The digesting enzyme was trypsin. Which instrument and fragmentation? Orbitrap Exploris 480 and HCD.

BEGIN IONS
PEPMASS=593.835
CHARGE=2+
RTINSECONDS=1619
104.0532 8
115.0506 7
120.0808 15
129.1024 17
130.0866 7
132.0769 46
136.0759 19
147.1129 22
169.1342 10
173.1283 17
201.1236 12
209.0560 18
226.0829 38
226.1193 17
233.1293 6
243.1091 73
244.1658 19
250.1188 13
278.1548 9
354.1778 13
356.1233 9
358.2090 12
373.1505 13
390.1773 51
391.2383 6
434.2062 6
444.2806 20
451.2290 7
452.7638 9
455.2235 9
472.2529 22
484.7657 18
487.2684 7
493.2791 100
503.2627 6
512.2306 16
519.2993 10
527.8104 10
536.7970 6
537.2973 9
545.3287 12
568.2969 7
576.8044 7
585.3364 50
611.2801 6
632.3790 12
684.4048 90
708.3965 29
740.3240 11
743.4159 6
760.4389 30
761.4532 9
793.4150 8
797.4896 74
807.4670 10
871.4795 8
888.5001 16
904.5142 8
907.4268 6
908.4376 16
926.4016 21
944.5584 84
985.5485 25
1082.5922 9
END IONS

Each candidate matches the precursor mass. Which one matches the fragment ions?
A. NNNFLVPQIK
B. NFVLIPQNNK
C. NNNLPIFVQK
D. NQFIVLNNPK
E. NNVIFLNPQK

NQFIVLNNPK, labeled D.

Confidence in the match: 0.99
Peak annotations:
120.08	imm. F
129.10	y1-H2O
130.09	y1-NH3
147.11	y1
226.08	b2-NH3
243.11	b2
244.17	y2
358.21	y3
373.15	b3-NH3
390.18	b3
455.22	y4-NH3
472.25	y4
503.26	b4
585.34	y5
684.40	y6
797.49	y7
944.56	y8